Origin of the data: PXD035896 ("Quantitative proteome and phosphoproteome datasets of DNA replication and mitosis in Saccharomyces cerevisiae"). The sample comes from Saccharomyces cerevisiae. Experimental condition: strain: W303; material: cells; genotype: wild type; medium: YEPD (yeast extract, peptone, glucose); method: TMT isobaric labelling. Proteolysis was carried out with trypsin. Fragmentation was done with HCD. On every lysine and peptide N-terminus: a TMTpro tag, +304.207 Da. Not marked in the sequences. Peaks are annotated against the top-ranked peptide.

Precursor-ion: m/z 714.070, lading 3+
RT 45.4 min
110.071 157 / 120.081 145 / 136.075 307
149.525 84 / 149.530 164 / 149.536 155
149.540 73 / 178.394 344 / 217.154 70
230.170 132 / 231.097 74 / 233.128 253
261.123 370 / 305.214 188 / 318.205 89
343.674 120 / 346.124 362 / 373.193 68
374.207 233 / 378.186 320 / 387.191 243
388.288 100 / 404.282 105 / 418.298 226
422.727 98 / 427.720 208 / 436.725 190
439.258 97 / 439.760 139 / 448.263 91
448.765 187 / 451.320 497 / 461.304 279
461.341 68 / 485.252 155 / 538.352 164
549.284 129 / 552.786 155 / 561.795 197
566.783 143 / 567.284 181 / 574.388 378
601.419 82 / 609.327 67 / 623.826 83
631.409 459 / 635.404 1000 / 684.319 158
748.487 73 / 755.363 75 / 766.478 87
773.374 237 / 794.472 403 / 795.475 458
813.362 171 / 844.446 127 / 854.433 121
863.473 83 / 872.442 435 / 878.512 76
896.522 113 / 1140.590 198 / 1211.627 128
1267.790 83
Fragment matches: y1+ +K = 451.320, y2+ +S = 538.352, y3+ +P = 635.404, y3++ = 318.205, y4+ +I = 748.487, b2+ +ED = 549.284, b3++ +H = 343.674, b4+ +S = 773.374, b4++ = 387.191, b5+ +V = 872.442, b5++ = 436.725, b6++ +P = 485.252, b7++ +Y = 566.783, b4-H2O+ = 755.363, b4-H2O++ = 378.186, b5-H2O+ = 854.433, b5-H2O++ = 427.720, a5+ = 844.446, internal PYI = 374.207, immonium H = 110.071, immonium F = 120.081, immonium Y = 136.075, intact tag = 305.214, b7++ isotope = 567.284
Potential peptides:
1. EDHSVPYIFIPSK | secure
Mods: only the fixed ones | Calculated monoisotopic mass: 2139.1861 Da | Explained intensity: 44% | Bond coverage: 10 of 12 | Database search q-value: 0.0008 | Source protein: H/ACA ribonucleoprotein complex subunit NHP2 (NHP2, P32495) | Residues: 95-107 | Neutral mass: 2139.188 Da